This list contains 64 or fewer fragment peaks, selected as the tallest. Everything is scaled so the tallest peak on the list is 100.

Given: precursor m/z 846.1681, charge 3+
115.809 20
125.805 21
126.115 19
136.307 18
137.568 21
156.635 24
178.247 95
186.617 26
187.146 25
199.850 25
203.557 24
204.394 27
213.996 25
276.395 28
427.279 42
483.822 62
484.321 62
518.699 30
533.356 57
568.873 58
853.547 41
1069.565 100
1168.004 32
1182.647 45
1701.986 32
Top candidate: NIKSLAILLVAAFLGGGYLAYQIK
Est. probability: 0.90
PTMs: none; Precursor error: -0.2 ppm; Explained intensity: 49%; Cleavages seen: 6 of 23; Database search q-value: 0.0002; Neutral mass: 2535.482 Da; Order not shown by the fragments: N1-L8, A12-F13, G15-K24
Matched peaks:
115.809 20 unknown
125.805 21 unknown
126.115 19 unknown
136.307 18 unknown
137.568 21 unknown
156.635 24 unknown
178.247 95 unknown
186.617 26 unknown
187.146 25 unknown
199.850 25 unknown
203.557 24 unknown
204.394 27 unknown
213.996 25 unknown
276.395 28 unknown
427.279 42 b8^2
483.822 62 b9^2
484.321 62 b9^2 iso1
518.699 30 unknown
533.356 57 b10^2
568.873 58 b11^2
853.547 41 b8
1069.565 100 y10
1168.004 32 unknown
1182.647 45 y11
1701.986 32 unknown

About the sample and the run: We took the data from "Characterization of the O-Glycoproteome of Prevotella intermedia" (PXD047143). Source species: Prevotella intermedia ATCC 25611 = DSM 20706. Sample conditions: strain: ATCC 25611. Digestion: trypsin. Instrument | Orbitrap Fusion Lumos.